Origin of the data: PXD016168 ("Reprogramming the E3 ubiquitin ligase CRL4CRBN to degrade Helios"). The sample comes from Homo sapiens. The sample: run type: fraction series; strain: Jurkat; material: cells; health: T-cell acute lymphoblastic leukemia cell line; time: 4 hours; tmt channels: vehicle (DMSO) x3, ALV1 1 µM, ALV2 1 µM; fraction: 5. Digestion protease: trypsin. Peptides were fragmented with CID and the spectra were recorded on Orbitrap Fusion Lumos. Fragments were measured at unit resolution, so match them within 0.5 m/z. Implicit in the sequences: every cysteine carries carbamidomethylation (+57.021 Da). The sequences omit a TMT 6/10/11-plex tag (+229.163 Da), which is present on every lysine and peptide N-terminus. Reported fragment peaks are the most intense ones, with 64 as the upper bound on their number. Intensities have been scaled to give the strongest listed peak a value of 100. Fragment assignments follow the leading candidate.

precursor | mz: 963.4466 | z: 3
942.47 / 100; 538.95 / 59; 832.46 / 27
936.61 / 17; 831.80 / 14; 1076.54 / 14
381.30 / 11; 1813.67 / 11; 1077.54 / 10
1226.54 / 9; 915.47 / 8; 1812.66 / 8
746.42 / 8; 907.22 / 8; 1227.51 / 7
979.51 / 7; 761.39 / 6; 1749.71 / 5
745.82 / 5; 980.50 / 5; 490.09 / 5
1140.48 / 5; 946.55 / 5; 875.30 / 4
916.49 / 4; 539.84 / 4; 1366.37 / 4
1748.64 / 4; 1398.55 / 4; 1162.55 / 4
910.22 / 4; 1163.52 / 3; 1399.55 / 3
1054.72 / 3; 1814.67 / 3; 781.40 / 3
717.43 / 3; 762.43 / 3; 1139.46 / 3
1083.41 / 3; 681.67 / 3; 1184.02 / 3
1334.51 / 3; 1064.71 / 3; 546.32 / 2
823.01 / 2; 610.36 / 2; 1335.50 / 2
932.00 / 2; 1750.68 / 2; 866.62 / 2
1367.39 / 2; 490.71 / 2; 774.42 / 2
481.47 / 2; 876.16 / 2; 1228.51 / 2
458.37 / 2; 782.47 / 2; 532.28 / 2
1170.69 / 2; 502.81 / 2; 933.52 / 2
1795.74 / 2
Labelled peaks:
ion	m/z
b7 2+	538.95
b13 2+	831.80
b7	1076.54
b4 2+	381.30
y15 isotope	1813.67
b7 isotope	1077.54
y9	1226.54
y15	1812.66
y9 isotope	1227.51
y7	979.51
b4	761.39
b14	1749.71
b11 2+	745.82
y7 isotope	980.50
b19 2+	1140.48
b15-H2O 2+	946.55
b14 2+	875.30
y11	1398.55
y11 isotope	1399.55
b17 2+	1054.72
y5	781.40
b4 isotope	762.43
y8	1139.46
b18 2+	1083.41
y18 2+	1064.71
b13-H2O 2+	823.01
y3	610.36
b14 isotope	1750.68
y5 isotope	782.47
Interpretation: YRPDSLDGPMEGDSCPTGNSM(+15.99)K
Estimated probability: 99%
Theoretical neutral mass: 2887.3192 Da
Precursor error: -0.4 ppm
Explained intensity: 47%
Protein's organism: Homo sapiens
Measured neutral mass: 2887.318 Da
Order not shown by the fragments: Y1-D4, S5-D7, G8-E11, G12-D13, P16-T17, S20-K22